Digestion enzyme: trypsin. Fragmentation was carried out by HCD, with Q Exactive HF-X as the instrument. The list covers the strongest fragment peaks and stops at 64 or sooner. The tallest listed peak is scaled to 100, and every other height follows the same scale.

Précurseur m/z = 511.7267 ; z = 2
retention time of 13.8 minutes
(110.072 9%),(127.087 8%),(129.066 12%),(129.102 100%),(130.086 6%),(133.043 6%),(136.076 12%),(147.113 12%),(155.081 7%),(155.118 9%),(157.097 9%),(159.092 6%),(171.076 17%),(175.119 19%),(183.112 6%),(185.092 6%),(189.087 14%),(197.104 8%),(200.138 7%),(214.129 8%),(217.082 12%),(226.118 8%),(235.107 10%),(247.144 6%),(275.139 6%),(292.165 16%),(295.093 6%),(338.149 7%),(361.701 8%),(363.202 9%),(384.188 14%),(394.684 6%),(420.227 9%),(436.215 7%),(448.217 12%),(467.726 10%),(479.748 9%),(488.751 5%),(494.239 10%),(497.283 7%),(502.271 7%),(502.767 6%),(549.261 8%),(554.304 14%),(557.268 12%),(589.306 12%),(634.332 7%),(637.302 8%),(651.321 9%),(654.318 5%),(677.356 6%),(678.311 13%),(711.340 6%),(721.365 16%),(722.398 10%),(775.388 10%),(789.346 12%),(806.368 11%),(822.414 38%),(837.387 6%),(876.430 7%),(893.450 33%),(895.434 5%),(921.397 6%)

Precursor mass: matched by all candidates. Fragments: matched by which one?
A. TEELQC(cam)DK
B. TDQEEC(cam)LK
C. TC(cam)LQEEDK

B = TDQEEC(cam)LK. b and y ions matched in the spectrum: 2 for A, 7 for B and 2 for C.

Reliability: 99%
Annotation: 147.113: y1; 420.227: y3; 275.139: y4++; 678.311: y5; 806.368: y6; 921.397: y7; 217.082: b2; 129.102: y1-H2O; 130.086: y1-NH3; 789.346: y6-NH3; 394.684: y6-H2O++; 189.087: a2; 133.043: imm(C(cam))